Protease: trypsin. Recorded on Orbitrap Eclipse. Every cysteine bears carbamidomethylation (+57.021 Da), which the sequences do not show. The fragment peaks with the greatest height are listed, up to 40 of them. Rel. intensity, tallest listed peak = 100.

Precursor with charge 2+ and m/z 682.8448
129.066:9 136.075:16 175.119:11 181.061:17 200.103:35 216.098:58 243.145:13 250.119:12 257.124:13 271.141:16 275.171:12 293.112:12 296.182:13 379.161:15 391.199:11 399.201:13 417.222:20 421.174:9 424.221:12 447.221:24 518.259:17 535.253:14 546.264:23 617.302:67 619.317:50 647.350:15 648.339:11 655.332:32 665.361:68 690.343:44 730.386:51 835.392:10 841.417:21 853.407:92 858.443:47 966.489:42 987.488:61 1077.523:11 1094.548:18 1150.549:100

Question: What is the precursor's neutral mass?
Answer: 1363.675 Da [(m/z − 1.00728) × 2].

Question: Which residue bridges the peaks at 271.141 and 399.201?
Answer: The gap amounts to 128.060; the matching residue is glutamine (Q) at residue mass 128.059.

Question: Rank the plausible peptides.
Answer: AAGAQIYATAGNEK
Reliability: 99%
Lower-ranked matches: nothing close

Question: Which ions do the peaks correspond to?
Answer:
853.41 → y(8)
690.34 → y(7)
966.49 → y(9)
200.10 → b(3)
447.22 → y(4)
1094.55 → y(10)
518.26 → y(5)
271.14 → b(4)
136.08 → imm. Y
243.15 → a(4)
399.20 → b(5)
257.12 → internal GAQ
1077.52 → y(10)-NH3
835.39 → y(8)-H2O